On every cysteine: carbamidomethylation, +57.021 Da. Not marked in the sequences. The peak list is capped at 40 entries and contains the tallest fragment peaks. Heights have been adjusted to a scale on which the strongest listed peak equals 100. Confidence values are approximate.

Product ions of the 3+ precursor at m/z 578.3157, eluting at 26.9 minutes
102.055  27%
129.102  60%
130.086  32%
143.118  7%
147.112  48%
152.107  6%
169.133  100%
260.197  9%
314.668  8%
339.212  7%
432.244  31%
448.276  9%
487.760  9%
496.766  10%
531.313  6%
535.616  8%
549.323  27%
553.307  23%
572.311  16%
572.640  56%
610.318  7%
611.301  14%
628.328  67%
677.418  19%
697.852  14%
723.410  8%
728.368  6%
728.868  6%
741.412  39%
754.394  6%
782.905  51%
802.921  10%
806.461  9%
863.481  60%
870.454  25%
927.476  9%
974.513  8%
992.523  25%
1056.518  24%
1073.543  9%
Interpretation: LFVFGLQ[Deamidated]GEIVEQPR (40%)
Neutral mass: 1731.925 Da
Fragment ions: y5 = 628.328, y5^2+ = 314.668, y6 = 741.412, y7 = 870.454, y8 = 927.476, y9 = 1056.518, b7 = 806.461, b8 = 863.481, b9 = 992.523, y5-H2O = 610.318, y5-NH3 = 611.301, y6-H2O = 723.410, y13-NH3^2+ = 728.368, b9-H2O = 974.513, precursor-H2O^3+ = 572.311, precursor-NH3^3+ = 572.640, E immonium = 102.055, y13-NH3^2+ isotope = 728.868

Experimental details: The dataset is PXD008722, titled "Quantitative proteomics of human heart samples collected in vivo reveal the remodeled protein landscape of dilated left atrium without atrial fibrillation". The biological source of the sample is Homo sapiens. Proteolytic enzyme: trypsin. Spectra were acquired by HCD fragmentation; the instrument was Q Exactive.